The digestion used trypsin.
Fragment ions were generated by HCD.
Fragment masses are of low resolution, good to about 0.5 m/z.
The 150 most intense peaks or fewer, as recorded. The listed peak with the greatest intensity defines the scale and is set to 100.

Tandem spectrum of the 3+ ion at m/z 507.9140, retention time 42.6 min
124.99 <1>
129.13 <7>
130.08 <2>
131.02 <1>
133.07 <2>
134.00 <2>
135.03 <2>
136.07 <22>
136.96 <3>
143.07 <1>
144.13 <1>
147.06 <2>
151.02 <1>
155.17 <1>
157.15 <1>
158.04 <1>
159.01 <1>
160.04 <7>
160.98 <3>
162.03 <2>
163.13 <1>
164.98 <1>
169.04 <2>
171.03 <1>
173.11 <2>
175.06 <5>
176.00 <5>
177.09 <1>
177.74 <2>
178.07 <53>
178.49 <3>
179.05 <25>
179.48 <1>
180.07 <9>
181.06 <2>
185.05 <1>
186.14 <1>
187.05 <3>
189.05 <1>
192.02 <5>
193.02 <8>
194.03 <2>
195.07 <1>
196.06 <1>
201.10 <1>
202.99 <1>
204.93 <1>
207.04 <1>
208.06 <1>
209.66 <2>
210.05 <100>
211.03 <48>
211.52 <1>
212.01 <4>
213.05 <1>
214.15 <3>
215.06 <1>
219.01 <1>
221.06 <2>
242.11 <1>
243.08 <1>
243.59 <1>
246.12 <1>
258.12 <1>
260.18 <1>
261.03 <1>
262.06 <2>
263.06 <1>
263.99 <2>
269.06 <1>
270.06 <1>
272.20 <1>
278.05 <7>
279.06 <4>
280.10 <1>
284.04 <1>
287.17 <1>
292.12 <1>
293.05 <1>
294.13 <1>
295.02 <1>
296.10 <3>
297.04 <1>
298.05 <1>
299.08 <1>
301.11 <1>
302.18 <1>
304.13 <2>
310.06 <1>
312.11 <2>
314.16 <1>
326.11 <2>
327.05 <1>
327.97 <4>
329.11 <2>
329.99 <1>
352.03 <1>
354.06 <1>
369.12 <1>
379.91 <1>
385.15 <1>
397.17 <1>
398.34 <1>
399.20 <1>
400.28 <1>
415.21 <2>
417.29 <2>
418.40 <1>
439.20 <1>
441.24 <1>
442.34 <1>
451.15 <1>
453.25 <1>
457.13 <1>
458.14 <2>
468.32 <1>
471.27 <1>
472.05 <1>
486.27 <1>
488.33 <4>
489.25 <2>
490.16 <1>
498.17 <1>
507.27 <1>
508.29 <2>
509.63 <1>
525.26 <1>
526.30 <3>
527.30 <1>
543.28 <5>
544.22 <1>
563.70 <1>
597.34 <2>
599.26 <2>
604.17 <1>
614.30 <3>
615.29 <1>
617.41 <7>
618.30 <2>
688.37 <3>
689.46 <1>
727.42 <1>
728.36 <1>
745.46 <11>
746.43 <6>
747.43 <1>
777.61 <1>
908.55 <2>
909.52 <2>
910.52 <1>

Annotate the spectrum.
175.06 y1, 488.33 y4, 617.41 y5, 688.37 y6, 745.46 y7, 214.15 b2, 543.28 b6, 614.30 b7, 526.30 b6-NH3, 129.13 a1, 136.07 imm. Y, 527.30 b6-NH3 isotope, 544.22 b6 isotope, 615.29 b7 isotope, 618.30 y5 isotope, 689.46 y6 isotope, 746.43 y7 isotope

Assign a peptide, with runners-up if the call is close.
(cam)-VGSNAGAYGAEALER
Probability correct: 0.90
Close rivals: none close

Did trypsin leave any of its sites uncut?
Zero.

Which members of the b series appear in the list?
b2, b6 and b7.

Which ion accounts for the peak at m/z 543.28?
Peak m/z 543.28 -> b6: the first 6 residues (VGSNAG), charge 1+.